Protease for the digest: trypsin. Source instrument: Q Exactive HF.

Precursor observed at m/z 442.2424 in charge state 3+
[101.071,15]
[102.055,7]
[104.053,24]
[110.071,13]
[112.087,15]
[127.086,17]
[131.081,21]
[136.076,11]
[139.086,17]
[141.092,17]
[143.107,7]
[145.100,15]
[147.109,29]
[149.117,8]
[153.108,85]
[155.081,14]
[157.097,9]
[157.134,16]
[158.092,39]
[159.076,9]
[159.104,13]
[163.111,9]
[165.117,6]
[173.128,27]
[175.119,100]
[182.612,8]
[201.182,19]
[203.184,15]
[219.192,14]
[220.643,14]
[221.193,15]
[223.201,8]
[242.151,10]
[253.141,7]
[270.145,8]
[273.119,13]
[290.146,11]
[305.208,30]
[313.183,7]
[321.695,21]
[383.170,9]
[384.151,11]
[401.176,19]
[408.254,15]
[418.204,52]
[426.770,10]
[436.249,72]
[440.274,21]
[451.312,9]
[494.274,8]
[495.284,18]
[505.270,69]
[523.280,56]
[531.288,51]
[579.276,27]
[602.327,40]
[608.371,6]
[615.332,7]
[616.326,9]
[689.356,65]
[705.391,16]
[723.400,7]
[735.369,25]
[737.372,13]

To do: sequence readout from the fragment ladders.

Given a precursor m/z of 442.2424 and a charge of 3+, the neutral mass equals 1323.705 Da.

y series | from C-terminus | start H2O + H+ (19.018):
y1 175.119: +156.101 = R
y2 290.146: +115.027 = D
y3 418.204: +128.058 = Q
y4 531.288: +113.084 = L/I
y5 602.327: +71.039 = A
y6 689.356: +87.029 = S
Mass difference, last y ion to MH+: 635.36 = a gap, not read here

b series, reading in from the N-terminus, initial value a proton (1.007):
b1 436.249: +435.242 = M with the terminal +304.21
b2 523.280: +87.031 = S
b4 723.400: +200.120 = possibly L/I + S, or T + V (order not shown)

From b 523.280, y 689.356 and the neutral mass: 113.08 = L/I

Spectrum assigned to [iTRAQ8plex]-MSLSAIQDR (calc. 1323.712 Da). The steps do not tell L from I, so the letters chosen there are not shown by the ladders.

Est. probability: 0.99
Ion assignments: imm Q (101.071), imm M (104.053), imm R-NH3 (112.087), internal SA-CO (131.081), y1-NH3 (158.092), internal SA (159.076), y1 (175.119), internal IQ (242.151), y2-NH3 (273.119), y2 (290.146), y3-NH3 (401.176), a1 (408.254), y3 (418.204), b1 (436.249), b2-H2O (505.270), b2 (523.280), y4 (531.288), y5 (602.327), a3 (608.371), y6 (689.356), b4-H2O (705.391), b4 (723.400)